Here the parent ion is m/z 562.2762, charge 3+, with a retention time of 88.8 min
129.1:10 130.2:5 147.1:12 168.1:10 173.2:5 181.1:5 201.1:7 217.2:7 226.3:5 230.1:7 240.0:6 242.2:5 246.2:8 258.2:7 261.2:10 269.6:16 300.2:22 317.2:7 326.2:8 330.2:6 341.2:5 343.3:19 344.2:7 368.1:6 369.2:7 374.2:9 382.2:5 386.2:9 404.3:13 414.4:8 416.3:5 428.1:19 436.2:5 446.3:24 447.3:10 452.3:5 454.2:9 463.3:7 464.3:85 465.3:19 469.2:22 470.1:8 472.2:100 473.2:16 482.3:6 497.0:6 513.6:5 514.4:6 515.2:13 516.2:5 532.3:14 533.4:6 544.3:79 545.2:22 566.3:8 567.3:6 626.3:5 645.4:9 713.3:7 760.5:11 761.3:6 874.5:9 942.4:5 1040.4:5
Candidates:
* KEQT(ph)PFNDIQSAVK (99%)
Elemental formula: C70H114N19O27P
Error: +11.8 ppm
Share of listed intensity explained: 44%
From protein: Sterol uptake control protein 2 (UPC2, Q12151)
Residues: 119-132
Residues whose order the peaks leave open: K1-E2, T4-F6
Peak labels: b8-H3PO4 2+ 472.2; y3-NH3 300.2; b4-H3PO4 469.2; y5 532.3; y5-NH3 515.2; y4 404.3; y1 147.1; y7 760.5; y1-H2O 129.1; y6 645.4; b3 386.2; y8 874.5; b7-H2O 2+ 454.2; b7-H3PO4 2+ 414.4; b4-H3PO4 iso1 470.1; b5-H3PO4 566.3; y2 246.2; y3 317.2; b2 258.2; b3-NH3 369.2; b7 2+ 463.3; b6-H3PO4 713.3; y7 iso1 761.3; y5-H2O 514.4; y5 iso1 533.4; b3-H2O 368.1; b8-H3PO4 942.4; y5-NH3 iso1 516.2; b8 1040.4

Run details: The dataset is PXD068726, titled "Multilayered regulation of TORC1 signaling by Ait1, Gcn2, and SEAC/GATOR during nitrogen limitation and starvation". The specimen is from Saccharomyces cerevisiae. Proteins were cut into peptides with trypsin. The instrument in this experiment was Orbitrap Fusion Lumos. Fragments were measured at unit resolution, so match them within 0.5 m/z.